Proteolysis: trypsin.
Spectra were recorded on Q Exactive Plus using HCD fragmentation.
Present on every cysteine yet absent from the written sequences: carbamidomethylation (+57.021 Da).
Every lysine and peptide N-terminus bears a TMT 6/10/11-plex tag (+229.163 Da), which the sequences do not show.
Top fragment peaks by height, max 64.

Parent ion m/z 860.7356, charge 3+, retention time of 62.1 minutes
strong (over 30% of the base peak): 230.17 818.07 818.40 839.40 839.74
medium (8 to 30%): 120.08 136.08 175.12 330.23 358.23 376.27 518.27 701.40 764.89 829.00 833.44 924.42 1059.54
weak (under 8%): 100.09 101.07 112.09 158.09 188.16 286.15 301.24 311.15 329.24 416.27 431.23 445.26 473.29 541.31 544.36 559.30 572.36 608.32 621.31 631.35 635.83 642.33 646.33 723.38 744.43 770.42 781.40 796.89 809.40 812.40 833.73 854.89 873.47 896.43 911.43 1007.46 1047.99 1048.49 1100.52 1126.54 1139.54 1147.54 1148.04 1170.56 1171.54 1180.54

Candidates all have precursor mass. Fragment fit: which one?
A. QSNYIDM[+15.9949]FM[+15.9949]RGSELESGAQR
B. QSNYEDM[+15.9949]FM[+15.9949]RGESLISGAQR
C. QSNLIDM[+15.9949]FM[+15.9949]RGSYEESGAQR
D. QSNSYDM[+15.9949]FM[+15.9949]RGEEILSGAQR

Answer D: QSNSYDM[+15.9949]FM[+15.9949]RGEEILSGAQR. Matched b and y fragment ions: 7 for A, 9 for B, 7 for C and 14 for D.

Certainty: very strong, 99%
Fragment ions: immonium Q (101.07) | immonium R-NH3 (112.09) | immonium F (120.08) | immonium Y (136.08) | y1-NH3+ (158.09) | y1+ (175.12) | whole tag (230.17) | y2-NH3+ (286.15) | a1+ (330.23) | b1+ (358.23) | y4+ (431.23) | b2+ (445.26) | y5+ (518.27) | b3+ (559.30) | y11++ (608.32) | y6+ (631.35) | b4+ (646.33) | y7+ (744.43) | a5+ (781.40) | b5+ (809.40) | precursor-CH4SO+++ (839.40) | precursor-CH4SO+++ 13C (839.74) | y8+ (873.47) | a6+ (896.43) | b6+ (924.42) | b7-CH4SO+ (1007.46) | y10+ (1059.54)